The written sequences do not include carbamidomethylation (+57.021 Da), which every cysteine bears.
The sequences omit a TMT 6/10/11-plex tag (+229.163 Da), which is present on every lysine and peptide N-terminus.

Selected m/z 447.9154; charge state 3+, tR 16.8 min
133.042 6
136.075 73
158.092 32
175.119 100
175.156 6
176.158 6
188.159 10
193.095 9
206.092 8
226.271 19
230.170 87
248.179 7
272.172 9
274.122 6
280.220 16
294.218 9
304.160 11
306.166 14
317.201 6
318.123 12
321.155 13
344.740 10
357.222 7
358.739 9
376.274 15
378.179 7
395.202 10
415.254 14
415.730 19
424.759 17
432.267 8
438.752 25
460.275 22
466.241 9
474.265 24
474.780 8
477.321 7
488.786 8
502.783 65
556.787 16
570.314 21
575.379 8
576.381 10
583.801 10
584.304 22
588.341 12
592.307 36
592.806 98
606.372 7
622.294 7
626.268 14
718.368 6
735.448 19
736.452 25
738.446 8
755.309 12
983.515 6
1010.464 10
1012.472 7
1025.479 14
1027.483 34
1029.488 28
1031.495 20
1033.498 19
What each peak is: 133.042 immonium C(cam); 136.075 immonium Y; 158.092 y1-NH3; 175.119 y1; 230.170 cleaved tag; 294.218 b1++; 321.155 y2-NH3; 358.739 b2++; 378.179 y3-NH3; 395.202 y3; 438.752 b3++; 466.241 y4; 474.265 b4++; 502.783 b5++; 584.304 b6++; 626.268 y5; 755.309 y6
Top candidate: KECAGYR [near certain]
Modified residues: only the fixed ones
Theoretical neutral mass: 1340.7277 Da
Mass error: -2.4 ppm
Matched intensity: 43%
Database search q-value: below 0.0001
Taxon: Homo sapiens
Stretches of unproven order: none

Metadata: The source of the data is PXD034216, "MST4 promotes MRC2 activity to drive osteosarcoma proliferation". Sample organism: Homo sapiens. Sample details: strain: SaOS-2; material: osteosarcoma cells; tmt mix: MST4 overexpression and empty vector control, three replicates each. Proteins were subjected to digestion with trypsin. Acquisition details: instrument Orbitrap Fusion, fragmentation HCD.